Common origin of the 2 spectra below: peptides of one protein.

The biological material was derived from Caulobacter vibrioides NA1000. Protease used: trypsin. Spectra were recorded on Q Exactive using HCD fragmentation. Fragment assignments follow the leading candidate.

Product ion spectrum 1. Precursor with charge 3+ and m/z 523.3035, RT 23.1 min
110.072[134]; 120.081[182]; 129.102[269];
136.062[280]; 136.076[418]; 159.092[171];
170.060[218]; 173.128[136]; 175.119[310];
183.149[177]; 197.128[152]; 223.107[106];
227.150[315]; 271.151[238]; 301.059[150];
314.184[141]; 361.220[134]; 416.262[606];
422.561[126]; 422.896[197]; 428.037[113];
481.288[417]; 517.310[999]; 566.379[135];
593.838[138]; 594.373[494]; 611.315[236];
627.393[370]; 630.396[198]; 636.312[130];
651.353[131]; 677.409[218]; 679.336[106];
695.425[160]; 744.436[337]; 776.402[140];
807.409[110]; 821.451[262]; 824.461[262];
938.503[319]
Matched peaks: 175.119 (y1 +R) | 416.262 (y4 +GLA) | 517.310 (y5 +T) | 630.396 (y6 +L) | 744.436 (y7 +N) | 271.151 (b2 +RN) | 481.288 (b4 +PI) | 594.373 (b5 +L) | 695.425 (b6 +T) | 824.461 (b7 +E) | 938.503 (b8 +N) | 677.409 (b6-18) | 566.379 (a5)
Proposed peptide: RNPILTENLTGLAR (99%)

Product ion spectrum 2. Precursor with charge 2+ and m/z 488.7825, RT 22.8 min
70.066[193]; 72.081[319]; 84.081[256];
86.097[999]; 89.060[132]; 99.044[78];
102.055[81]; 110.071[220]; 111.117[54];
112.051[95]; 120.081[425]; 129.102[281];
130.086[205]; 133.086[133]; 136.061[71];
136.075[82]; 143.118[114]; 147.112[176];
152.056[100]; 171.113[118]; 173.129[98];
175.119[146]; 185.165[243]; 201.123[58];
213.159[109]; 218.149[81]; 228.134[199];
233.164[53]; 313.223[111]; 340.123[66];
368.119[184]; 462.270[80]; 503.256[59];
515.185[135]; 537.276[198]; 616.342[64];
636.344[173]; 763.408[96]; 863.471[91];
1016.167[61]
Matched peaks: 175.119 (y1 +R) | 537.276 (y4 +FSQ) | 636.344 (y5 +V) | 863.471 (y8 +GGL) | 171.113 (b2 +LG) | 228.134 (b3 +G) | 143.118 (a2) | 185.165 (int LV-28) | 213.159 (int LV) | 72.081 (V immonium) | 86.097 (L/I immonium) | 120.081 (F immonium)
Proposed peptide: LGGLVFSQR (99%)

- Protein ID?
  Adenylosuccinate lyase (CCNA_02572, A0A0H3CCG5).

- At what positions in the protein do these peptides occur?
  RNPILTENLTGLAR (272-285), LGGLVFSQR (351-359).

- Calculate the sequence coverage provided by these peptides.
  23 of its 436 residues (5%).